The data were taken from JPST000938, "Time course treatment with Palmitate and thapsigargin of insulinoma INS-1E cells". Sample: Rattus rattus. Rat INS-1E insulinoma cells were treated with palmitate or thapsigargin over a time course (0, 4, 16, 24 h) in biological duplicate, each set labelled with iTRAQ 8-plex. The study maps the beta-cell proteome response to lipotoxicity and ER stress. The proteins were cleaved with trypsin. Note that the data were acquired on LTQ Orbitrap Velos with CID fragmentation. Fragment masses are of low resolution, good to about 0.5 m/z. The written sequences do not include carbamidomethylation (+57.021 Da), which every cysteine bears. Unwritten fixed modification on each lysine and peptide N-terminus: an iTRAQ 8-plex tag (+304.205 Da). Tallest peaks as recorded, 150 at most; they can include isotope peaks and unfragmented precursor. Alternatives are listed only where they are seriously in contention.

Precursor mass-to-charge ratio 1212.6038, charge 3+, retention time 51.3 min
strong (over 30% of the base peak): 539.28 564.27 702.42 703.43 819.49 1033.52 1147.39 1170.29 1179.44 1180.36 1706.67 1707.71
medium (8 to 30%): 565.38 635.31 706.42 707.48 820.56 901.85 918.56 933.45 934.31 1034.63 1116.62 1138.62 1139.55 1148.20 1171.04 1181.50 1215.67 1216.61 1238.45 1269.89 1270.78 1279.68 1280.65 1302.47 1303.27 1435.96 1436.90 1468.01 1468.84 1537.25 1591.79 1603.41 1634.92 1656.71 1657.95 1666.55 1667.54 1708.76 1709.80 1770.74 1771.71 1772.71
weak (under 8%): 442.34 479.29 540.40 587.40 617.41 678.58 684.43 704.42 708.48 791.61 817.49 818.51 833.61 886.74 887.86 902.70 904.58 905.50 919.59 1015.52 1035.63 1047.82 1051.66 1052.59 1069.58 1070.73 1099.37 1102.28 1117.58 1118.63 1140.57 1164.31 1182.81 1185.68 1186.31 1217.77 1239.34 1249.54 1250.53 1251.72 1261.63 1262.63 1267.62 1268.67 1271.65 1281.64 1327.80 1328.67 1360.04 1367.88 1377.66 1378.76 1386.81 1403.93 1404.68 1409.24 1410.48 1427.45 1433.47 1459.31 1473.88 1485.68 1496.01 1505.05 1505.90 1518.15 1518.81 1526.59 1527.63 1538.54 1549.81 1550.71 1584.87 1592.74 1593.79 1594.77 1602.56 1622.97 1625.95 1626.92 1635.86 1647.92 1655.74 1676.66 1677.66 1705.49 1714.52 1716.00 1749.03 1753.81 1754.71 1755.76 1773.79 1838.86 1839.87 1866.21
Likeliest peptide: SGDAAIVDM[Oxidation]VPGKPM[Oxidation]CVESFSDYPPLGR
ID confidence: almost certain
Modified residues: oxidation on M9 and oxidation on M15 | Chemical formula: C144[13C]14H251N39[15N]2O50S3 | Theoretical neutral mass: 3634.7931 Da | Mass error: -1.0 ppm | Share of listed intensity explained: 45% | Backbone bonds with an ion: 15 of 27 | Precursor neutral mass: 3634.790 Da | Stretches of unproven order: G2-D3, M9-V10, P11-K13, P14-V17, S19-S21, P25-R28
Ion assignments:
- 442.34: y4
- 539.28: y5
- 540.40: y5 isotope
- 564.27: b3
- 565.38: b3 isotope
- 635.31: b4
- 702.42: y6
- 703.43: y6 isotope
- 706.42: b5
- 707.48: b5 isotope
- 817.49: y7
- 819.49: b6
- 820.56: b6 isotope
- 918.56: b7
- 919.59: b7 isotope
- 933.45: b13++
- 1015.52: b8-H2O
- 1033.52: b8
- 1034.63: b8 isotope
- 1138.62: y10
- 1170.29: y18-H2O++
- 1179.44: y18++
- 1250.53: y11-NH3
- 1251.72: y11-NH3 isotope
- 1261.63: b10-H2O
- 1267.62: y11
- 1268.67: y11 isotope
- 1279.68: b10
- 1280.65: b10 isotope
- 1302.47: y20++
- 1409.24: y22++
- 1468.01: b22++
- 1537.25: y25++
- 1622.97: y27++
- 1656.71: y14-NH3
- 1770.74: y15
- 1771.71: y15 isotope